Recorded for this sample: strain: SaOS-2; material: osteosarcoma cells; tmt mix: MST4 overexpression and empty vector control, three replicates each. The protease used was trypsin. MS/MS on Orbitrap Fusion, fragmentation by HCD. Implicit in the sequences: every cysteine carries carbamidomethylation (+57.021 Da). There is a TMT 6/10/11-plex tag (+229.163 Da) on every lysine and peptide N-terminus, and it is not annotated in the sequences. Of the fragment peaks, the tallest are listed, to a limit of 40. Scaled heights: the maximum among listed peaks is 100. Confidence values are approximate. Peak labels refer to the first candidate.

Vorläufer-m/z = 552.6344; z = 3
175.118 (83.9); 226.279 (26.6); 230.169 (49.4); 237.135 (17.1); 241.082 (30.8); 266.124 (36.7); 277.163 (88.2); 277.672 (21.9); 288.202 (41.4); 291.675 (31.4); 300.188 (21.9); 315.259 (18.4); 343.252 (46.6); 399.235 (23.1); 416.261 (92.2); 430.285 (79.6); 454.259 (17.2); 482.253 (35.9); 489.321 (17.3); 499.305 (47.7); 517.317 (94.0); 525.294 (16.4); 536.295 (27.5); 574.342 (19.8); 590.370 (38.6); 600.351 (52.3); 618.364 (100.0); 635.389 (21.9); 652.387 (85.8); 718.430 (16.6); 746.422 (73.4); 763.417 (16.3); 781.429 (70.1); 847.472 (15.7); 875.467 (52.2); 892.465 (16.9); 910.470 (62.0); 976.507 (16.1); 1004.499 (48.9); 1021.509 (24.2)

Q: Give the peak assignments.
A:
175.12,y1
288.20,y2
416.26,y3
277.16,y4^2+
652.39,y5
781.43,y6
910.47,y7
343.25,b1
430.29,b2
517.32,b3
618.36,b4
746.42,b5
875.47,b6
1004.50,b7
399.24,y3-NH3
536.30,y4-NH3
763.42,y6-H2O
892.47,y7-H2O
1021.51,y8-NH3
499.31,b3-H2O
600.35,b4-H2O
315.26,a1
489.32,a3
590.37,a4
718.43,a5
847.47,a6
976.51,a7
237.14,internal VH
266.12,internal HQ
230.17,tag ion

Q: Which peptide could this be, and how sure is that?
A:
  LSSTQEEVHQLR 99%

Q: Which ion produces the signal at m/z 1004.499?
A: The ion b7 accounts for m/z 1004.499: the first 7 residues (LSSTQEE), charge 1+.

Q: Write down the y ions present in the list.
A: y1, y2, y3, y4, y5, y6 and y7.

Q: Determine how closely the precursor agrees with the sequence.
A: Expected m/z 552.6353; deviation -1.7 ppm.

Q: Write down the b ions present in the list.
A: b1, b2, b3, b4, b5, b6 and b7.